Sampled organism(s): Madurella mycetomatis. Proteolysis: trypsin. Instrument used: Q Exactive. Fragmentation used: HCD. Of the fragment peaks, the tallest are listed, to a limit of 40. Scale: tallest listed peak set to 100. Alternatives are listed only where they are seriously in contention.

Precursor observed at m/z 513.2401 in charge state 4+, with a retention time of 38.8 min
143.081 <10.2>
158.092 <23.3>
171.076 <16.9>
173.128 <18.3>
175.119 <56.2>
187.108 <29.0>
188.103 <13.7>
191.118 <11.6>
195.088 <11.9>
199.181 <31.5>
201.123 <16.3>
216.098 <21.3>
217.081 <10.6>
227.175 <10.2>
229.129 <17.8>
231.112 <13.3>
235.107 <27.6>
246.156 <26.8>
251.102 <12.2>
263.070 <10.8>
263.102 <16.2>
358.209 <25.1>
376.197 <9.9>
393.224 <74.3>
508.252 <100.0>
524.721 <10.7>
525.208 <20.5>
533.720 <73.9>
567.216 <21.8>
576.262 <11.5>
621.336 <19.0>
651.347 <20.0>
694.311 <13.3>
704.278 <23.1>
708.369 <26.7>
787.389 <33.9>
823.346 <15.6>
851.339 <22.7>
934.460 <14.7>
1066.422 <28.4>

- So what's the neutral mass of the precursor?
  2048.931 Da, which is the difference m/z − 1.00728 multiplied by 4.

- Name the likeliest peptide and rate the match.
  NTFHGHEQDIYSLDFAR, probability 99%

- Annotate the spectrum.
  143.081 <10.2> unassigned
158.092 <23.3> y1-NH3
171.076 <16.9> unassigned
173.128 <18.3> internal SL-CO
175.119 <56.2> y1
187.108 <29.0> unassigned
188.103 <13.7> a2
191.118 <11.6> unassigned
195.088 <11.9> internal HG
199.181 <31.5> unassigned
201.123 <16.3> internal SL
216.098 <21.3> b2
217.081 <10.6> unassigned
227.175 <10.2> unassigned
229.129 <17.8> y2-NH3
231.112 <13.3> unassigned
235.107 <27.6> internal DF-CO
246.156 <26.8> y2
251.102 <12.2> internal YS
263.070 <10.8> unassigned
263.102 <16.2> internal DF
358.209 <25.1> unassigned
376.197 <9.9> y3-NH3
393.224 <74.3> y3
508.252 <100.0> y4
524.721 <10.7> b9-H2O++
525.208 <20.5> b9-NH3++
533.720 <73.9> b9++
567.216 <21.8> unassigned
576.262 <11.5> unassigned
621.336 <19.0> y5
651.347 <20.0> unassigned
694.311 <13.3> b6
704.278 <23.1> unassigned
708.369 <26.7> y6
787.389 <33.9> unassigned
823.346 <15.6> b7
851.339 <22.7> unassigned
934.460 <14.7> unassigned
1066.422 <28.4> unassigned

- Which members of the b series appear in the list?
  b2, b6, b7 and b9.

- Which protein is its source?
  Transcriptional repressor rco-1 (MMYC01_210377, A0A175VNY6), residues 373 to 389.